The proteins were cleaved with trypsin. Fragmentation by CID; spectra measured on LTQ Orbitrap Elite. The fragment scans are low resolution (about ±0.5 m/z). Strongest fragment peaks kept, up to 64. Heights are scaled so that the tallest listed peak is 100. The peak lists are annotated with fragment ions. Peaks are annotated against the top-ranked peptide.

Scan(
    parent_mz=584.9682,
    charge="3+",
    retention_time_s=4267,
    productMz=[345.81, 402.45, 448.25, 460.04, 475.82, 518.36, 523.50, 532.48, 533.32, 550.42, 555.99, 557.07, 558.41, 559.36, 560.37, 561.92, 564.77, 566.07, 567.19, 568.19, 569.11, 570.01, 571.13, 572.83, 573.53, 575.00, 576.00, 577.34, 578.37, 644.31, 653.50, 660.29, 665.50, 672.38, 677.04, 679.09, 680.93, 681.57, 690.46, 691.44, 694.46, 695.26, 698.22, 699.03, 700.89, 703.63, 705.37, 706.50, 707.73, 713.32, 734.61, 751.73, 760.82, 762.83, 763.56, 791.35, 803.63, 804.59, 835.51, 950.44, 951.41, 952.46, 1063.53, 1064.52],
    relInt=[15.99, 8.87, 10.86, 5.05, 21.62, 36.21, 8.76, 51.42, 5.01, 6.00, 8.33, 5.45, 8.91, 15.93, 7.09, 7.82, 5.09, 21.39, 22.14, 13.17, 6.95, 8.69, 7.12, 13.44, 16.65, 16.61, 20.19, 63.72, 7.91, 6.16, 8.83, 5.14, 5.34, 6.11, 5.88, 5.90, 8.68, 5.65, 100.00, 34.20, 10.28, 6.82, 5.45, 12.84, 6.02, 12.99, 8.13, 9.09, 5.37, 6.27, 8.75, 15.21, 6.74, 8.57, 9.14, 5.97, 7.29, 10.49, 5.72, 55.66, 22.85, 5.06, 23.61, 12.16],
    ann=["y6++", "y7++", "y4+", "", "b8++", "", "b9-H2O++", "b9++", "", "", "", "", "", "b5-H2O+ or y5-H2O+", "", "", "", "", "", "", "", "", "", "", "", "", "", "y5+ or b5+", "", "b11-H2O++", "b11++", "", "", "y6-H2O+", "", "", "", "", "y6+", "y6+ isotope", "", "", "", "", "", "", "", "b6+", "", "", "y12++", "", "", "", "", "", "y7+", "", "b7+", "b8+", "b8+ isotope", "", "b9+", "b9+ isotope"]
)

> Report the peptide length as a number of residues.
15 residues long.

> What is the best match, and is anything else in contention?
DGIKYEEDIIETISK
Estimated probability: 0.99

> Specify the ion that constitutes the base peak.
m/z 690.46 corresponds to y6+, i.e. the last 6 residues (IETISK), charge 1+.

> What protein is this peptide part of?
DNA translocase FtsK (KRQ00_000517, A0A9P3U0Q1), residues 711 to 725; the same sequence is also encoded elsewhere (other genes: 2).

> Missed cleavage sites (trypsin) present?
1: after K4.

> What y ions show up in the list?
y4, y6, y7 and y12.